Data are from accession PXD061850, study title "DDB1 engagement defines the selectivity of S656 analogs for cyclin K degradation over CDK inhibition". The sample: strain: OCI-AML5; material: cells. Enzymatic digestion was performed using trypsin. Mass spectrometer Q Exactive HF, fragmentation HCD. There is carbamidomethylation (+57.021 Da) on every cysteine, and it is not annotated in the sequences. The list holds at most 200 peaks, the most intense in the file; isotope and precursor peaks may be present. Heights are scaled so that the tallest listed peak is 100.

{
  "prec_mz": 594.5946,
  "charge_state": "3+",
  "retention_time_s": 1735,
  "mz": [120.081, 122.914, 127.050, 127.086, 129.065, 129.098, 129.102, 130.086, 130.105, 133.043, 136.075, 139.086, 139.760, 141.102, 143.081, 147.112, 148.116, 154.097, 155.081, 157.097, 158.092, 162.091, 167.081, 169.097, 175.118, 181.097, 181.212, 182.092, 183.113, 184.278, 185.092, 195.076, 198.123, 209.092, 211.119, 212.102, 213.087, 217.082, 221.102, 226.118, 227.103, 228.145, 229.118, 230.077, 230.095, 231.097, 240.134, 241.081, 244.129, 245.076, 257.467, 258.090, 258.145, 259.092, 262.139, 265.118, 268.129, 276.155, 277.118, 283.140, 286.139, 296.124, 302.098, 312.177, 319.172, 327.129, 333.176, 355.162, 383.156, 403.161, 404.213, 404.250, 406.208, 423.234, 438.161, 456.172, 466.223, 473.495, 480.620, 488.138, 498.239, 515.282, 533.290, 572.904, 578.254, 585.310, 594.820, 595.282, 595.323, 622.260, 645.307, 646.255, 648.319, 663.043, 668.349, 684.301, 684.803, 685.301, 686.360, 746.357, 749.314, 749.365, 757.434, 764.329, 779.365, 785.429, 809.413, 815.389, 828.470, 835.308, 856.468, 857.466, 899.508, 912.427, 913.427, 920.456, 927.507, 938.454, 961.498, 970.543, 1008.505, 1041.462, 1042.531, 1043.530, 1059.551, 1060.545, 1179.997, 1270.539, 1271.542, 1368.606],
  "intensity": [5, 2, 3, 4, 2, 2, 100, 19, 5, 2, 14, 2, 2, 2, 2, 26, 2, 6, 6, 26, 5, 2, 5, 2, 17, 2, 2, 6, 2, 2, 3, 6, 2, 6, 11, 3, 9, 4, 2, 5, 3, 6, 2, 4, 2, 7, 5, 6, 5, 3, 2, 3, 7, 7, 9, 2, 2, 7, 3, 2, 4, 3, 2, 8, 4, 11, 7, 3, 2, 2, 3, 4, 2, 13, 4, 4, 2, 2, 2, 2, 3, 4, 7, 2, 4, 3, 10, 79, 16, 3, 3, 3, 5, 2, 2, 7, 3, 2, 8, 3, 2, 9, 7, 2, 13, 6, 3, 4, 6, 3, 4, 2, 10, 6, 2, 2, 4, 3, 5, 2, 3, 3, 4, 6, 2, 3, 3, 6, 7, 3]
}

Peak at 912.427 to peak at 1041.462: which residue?
Observed difference: 129.035. Matching residue: glutamate (E). Residue mass: 129.043.

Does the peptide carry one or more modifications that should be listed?
None to report.

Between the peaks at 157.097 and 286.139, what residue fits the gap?
A gap of 129.042 fits glutamate (E), residue mass 129.043.

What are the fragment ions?
internal-PG-CO 127.086, a2 129.102, y1-NH3 130.086, a2 13C 130.105, imm Y 136.075, b2-H2O 139.086, y1 147.112, y1 13C 148.116, internal-PG 155.081, b2 157.097, internal-EP-H2O 209.092, internal-PGG 212.102, internal-TD 217.082, internal-EP 227.103, internal-VE 229.118, internal-GGD 230.077, internal-EE-CO 231.097, internal-EE-H2O 241.081, internal-DE 245.076, a3 258.145, internal-EE 259.092, internal-YT 265.118, b3-H2O 268.129, y2 276.155, b3 286.139, internal-GDE 302.098, internal-PGGD 327.129, y3 404.250, internal-PGGDE 456.172, y4-H2O 515.282, y4 533.290, y5 648.319, y12(2+) 684.301, y12(2+) 13C 684.803, y12(2+) 13C2 685.301, y6 749.365, y7 912.427, y7 13C 913.427, y8 1041.462, y11 1270.539, y11 13C 1271.542

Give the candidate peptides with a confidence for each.
1) GVEEPGGDEYTDEKEK, probability 99%

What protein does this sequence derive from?
Rho GTPase-activating protein 30 (ARHGAP30, Q7Z6I6), residues 733 to 748.

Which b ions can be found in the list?
b2 and b3.